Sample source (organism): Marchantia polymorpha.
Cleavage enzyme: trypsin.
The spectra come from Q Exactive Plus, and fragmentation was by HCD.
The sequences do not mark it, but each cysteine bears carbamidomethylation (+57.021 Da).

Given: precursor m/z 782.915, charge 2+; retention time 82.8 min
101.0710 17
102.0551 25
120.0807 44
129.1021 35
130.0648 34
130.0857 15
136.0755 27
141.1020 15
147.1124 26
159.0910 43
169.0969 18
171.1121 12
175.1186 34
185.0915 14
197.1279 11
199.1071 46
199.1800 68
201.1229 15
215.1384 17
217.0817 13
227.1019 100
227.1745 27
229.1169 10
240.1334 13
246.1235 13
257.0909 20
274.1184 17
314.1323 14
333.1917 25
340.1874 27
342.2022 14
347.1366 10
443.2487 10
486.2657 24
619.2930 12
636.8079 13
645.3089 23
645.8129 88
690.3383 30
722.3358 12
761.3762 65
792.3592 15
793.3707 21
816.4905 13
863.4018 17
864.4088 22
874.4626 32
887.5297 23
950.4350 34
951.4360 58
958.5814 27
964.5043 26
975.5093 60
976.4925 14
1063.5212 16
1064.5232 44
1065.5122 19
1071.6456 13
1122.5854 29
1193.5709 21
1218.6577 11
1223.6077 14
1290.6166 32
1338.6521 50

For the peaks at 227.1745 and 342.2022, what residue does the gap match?
The gap comes to 115.0277. The residue that fits is aspartate (D), residue mass 115.0269.

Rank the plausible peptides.
LIDTFTIAAEESVR
Certainty: 99%
Other candidates: none

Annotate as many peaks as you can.
175.1186 y1
690.3383 y6
761.3762 y7
874.4626 y8
975.5093 y9
1122.5854 y10
1338.6521 y12
227.1745 b2
342.2022 b3
443.2487 b4
199.1800 a2
102.0551 imm(E)
120.0807 imm(F)

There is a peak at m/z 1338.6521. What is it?
mz=1338.6521; ion=y12; description=the last 12 residues (DTFTIAAEESVR), charge 1+

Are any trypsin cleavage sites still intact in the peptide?
No.